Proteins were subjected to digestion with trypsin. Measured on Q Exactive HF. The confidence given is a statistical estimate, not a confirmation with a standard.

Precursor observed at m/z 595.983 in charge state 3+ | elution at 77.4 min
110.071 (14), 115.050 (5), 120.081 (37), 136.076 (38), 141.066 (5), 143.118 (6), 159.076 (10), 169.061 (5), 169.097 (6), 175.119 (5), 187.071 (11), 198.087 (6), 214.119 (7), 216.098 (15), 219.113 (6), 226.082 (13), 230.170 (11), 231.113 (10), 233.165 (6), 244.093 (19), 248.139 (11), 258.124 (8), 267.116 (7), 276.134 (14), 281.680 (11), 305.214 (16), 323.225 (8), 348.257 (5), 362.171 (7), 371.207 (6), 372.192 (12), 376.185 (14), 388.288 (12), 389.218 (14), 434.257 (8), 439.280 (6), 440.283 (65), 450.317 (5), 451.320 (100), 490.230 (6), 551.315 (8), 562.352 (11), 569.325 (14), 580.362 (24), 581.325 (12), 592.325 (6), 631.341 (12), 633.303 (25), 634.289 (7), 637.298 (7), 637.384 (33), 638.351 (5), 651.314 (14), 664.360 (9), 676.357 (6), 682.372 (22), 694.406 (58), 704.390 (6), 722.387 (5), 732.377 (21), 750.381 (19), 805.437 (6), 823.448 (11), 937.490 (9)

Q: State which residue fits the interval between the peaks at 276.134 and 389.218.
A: The peaks are 113.084 apart, matching leucine or isoleucine (L/I) with residue mass 113.084.

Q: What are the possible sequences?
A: QFIFDVVNEGGEK[TMTpro] [firm, 99%]

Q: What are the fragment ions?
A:
115.050 GG internal
120.081 Imm-F
159.076 EG-CO internal
169.061 EG-H2O internal
187.071 EG internal
214.119 VN internal
216.098 NE-CO internal
226.082 NE-H2O internal
244.093 NE internal
248.139 a2
258.124 b2-H2O
276.134 b2
281.680 y2-H2O++
305.214 tag ion
362.171 FDV internal
371.207 b3-H2O
372.192 b3-NH3
376.185 IFD internal
389.218 b3
451.320 y1
562.352 y2-H2O
580.362 y2
633.303 b5-H2O
634.289 b5-NH3
637.384 y3
651.314 b5
694.406 y4
722.387 a6
732.377 b6-H2O
750.381 b6
805.437 y5-H2O
823.448 y5
937.490 y6

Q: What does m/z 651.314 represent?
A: The signal at m/z 651.314 is annotated b5: the first 5 residues (QFIFD), charge 1+.

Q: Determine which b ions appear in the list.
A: b2, b3, b5 and b6.

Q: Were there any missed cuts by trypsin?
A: No missed sites.

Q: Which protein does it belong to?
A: Ryanodine receptor 2 (Ryr2, B0LPN4), residues 4159 to 4171.